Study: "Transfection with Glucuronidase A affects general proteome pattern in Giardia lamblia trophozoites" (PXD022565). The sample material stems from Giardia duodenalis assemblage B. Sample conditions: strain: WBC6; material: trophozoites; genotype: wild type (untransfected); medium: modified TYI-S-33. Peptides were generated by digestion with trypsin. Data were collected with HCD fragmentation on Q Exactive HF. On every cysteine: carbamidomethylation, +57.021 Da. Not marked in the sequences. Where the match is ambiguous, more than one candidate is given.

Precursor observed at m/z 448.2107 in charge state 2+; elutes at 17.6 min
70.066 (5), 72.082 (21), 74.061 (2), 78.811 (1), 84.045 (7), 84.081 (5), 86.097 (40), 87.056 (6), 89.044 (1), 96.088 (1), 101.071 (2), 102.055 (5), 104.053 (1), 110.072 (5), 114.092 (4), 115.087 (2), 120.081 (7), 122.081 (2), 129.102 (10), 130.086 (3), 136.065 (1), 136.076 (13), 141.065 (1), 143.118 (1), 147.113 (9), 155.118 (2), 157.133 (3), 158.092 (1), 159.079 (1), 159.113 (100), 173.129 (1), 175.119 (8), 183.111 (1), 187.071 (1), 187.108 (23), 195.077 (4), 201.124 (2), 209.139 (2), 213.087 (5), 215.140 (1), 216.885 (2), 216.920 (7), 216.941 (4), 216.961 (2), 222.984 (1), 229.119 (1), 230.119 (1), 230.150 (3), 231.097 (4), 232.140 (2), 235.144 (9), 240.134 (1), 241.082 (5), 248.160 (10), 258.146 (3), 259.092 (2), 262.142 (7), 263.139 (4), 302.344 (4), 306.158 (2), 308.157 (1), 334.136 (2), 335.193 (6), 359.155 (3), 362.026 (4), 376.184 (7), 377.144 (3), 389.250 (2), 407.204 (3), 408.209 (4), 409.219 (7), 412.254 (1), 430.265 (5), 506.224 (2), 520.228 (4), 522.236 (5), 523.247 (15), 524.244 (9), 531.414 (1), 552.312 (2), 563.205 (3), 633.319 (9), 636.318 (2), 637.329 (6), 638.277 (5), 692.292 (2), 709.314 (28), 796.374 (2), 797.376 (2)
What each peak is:
- immonium V, 72.082
- immonium K-NH3, 84.081
- immonium N, 87.056
- immonium F, 120.081
- y1-H2O, 129.102
- y1-NH3, 130.086
- y1, 147.113
- a2, 159.113
- internal AD, 187.071
- b2, 187.108
- a3, 230.150
- b3-H2O, 240.134
- b3, 258.146
- y2, 262.142
- y3-NH3, 359.155
- y3, 376.184
- internal DFN, 377.144
- y4-NH3, 506.224
- y4, 523.247
- y5, 638.277
- y6-NH3, 692.292
- y6, 709.314
Top hit: SVADFNDK
Estimated confidence: 0.99
Alternatives: nothing close
Modifications: none
Elemental formula: C38H58N10O15
Theoretical neutral mass: 894.4083 Da
Precursor mass error: -1.6 ppm
Intensity explained: 50%
Bond coverage: 6 of 7
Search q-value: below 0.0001
Precursor neutral mass: 894.407 Da
Stretches of unproven order: S1-V2